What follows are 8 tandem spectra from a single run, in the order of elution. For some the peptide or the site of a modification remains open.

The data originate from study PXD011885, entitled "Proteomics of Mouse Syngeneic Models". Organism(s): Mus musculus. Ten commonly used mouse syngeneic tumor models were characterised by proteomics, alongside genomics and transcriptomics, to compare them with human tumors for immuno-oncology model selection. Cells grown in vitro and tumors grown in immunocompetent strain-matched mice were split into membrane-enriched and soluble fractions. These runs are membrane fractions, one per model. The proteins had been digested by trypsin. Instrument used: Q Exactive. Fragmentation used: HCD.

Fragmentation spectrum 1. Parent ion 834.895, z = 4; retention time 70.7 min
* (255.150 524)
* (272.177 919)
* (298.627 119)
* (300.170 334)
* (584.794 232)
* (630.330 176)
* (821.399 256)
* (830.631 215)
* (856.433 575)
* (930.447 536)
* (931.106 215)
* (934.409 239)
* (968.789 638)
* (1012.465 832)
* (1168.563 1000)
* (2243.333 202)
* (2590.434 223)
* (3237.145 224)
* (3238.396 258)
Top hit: WLMDGAAEGPERPEEPASKDPQSPEGQAQAR as its M+2 isotope
Estimated probability: 60%
Ion assignments:
- 630.330: y6
- 856.433: y8
- 1168.563: y11
- 584.794: y11 2+
- 930.447: y27 3+
- 968.789: y28 3+
- 1012.465: y29 3+
- 300.170: b2
- 272.177: a2

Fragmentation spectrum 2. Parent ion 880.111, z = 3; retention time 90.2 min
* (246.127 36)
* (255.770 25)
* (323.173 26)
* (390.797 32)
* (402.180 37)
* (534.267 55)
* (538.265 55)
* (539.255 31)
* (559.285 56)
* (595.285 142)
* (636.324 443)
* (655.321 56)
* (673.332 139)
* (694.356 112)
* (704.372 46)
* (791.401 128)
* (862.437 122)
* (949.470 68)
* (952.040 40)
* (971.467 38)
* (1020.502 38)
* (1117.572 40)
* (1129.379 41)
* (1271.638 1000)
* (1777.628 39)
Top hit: C[Carbamidomethyl]LQLGTPGSGPAAGVPGPASASGLSAGSGR as its M+1 isotope
Estimated probability: 90%
Formula: C109H181N35O39S
Bond coverage: 11 of 29
Ion assignments:
- 534.267: y6
- 704.372: y8
- 791.401: y9
- 862.437: y10
- 949.470: y11
- 1020.502: y12
- 1117.572: y13
- 559.285: y13 2+
- 1271.638: y15
- 636.324: y15 2+
- 402.180: b3
- 673.332: b6
- 971.467: b10
- 655.321: b6-H2O
- 246.127: a2
- 323.173: internal PGPA

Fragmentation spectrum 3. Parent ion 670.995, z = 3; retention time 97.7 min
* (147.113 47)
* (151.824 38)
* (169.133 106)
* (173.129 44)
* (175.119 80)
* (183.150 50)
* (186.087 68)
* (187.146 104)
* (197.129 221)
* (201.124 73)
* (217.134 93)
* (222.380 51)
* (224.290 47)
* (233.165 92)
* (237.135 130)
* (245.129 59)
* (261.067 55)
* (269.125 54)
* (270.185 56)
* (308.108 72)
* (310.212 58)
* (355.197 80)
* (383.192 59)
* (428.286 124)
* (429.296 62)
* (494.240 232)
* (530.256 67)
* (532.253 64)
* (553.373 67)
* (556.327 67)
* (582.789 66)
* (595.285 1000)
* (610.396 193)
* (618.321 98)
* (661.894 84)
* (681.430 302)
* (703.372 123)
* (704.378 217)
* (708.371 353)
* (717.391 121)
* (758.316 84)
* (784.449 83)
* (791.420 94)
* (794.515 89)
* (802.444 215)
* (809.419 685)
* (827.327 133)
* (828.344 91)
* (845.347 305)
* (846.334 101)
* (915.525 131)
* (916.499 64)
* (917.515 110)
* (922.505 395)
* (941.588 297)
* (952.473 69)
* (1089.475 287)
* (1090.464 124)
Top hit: VHYENN[Deamidated]SPFLTITSMTR
Estimated probability: 55%
Next best: VHYEN[Deamidated]NSPFLTITSMTR (confidence 45%)
Ion assignments (best match):
- 175.119: y1
- 494.240: y4
- 595.285: y5
- 708.371: y6
- 809.419: y7
- 922.505: y8
- 237.135: b2
- 758.316: b6
- 845.347: b7
- 1089.475: b9
- 791.420: y7-H2O
- 618.321: y11-H2O 2+
- 827.327: b7-H2O
- 217.134: internal PF-CO
- 245.129: internal PF

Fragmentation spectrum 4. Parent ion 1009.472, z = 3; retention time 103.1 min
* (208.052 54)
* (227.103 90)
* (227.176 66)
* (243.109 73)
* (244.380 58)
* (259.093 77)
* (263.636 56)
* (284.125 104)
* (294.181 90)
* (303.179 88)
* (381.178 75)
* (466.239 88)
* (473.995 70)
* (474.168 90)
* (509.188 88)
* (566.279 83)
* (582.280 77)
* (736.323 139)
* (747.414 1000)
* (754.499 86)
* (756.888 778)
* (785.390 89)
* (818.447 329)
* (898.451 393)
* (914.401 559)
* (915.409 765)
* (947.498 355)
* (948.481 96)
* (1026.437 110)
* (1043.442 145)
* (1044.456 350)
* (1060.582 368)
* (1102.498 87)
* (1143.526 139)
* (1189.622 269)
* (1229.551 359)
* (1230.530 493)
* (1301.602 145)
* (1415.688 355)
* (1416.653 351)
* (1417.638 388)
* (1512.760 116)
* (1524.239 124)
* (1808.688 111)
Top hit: QVLEEEDEEEPEGPPEELEAPALYGAR as its M+1 isotope
Estimated probability: 90%
Formula: C130H197N31O52
Bond coverage: 10 of 26
Ion assignments:
- 303.179: y3
- 466.239: y4
- 747.414: y7
- 818.447: y8
- 947.498: y9
- 1060.582: y10
- 1189.622: y11
- 1512.760: y14
- 756.888: y14 2+
- 785.390: y15 2+
- 898.451: y17 2+
- 582.280: b5-NH3
- 227.103: internal EP
- 259.093: internal EE
- 284.125: internal PEG
- 381.178: internal PEGP
- 566.279: internal PPEEL

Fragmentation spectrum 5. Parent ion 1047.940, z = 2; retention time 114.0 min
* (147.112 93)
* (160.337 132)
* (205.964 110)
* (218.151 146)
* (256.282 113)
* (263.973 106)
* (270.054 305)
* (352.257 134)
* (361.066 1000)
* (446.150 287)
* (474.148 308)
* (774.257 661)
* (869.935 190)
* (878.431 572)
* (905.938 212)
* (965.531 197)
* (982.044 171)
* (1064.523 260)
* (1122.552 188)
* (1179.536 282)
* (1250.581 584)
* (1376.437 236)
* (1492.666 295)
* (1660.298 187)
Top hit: C[Pyro-carbamidomethyl]C[Carbamidomethyl]GLENGAADWGNNFVEAK
Estimated probability: 75%
Ion assignments:
- 147.112: y1
- 218.151: y2
- 878.431: y8
- 1064.523: y9
- 1179.536: y10
- 1250.581: y11
- 1492.666: y14
- 361.066: b3
- 474.148: b4
- 774.257: b7
- 446.150: a4

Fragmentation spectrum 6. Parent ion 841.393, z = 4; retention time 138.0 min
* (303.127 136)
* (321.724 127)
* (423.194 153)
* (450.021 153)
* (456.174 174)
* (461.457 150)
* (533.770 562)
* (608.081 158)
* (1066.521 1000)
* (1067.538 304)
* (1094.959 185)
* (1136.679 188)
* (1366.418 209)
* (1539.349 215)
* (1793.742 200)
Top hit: LMDFAIEEGDPEGIFDLSWEPDSDHVQLR as its M+2 isotope
Estimated probability: 60%
Ion assignments:
- 1066.521: y9
- 533.770: y9 2+

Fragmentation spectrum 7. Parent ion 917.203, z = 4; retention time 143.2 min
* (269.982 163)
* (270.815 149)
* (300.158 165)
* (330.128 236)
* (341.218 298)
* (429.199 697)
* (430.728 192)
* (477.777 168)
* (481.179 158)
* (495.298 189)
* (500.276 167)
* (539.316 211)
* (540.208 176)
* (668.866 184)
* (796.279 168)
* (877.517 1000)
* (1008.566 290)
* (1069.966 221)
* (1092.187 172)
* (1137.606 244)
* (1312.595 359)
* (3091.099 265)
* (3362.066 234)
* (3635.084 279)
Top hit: AEEVVPPAMYQFSQYVC[Carbamidomethyl]QQTGLEMPQLPTPPK as its M+2 isotope
Estimated probability: 60%
Ion assignments:
- 341.218: y3
- 539.316: y5
- 877.517: y8
- 1008.566: y9
- 1137.606: y10
- 330.128: b3
- 429.199: b4
- 300.158: internal GLE

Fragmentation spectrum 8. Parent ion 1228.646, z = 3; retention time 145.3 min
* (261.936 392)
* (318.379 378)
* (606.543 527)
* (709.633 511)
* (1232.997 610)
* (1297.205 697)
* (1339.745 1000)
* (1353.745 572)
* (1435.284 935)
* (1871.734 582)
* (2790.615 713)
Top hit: GSEEQGNLYIGYTVQVGN[Deamidated]AILHPTDIITVVTGAPR
Estimated probability: 50%
Next best: GSEEQGNLYIGYTVQ[Deamidated]VGNAILHPTDIITVVTGAPR (confidence 5%)
Ion assignments (best match):
- 1339.745: y13
- 1297.205: y25 2+
- 1353.745: y26 2+
- 1435.284: y27 2+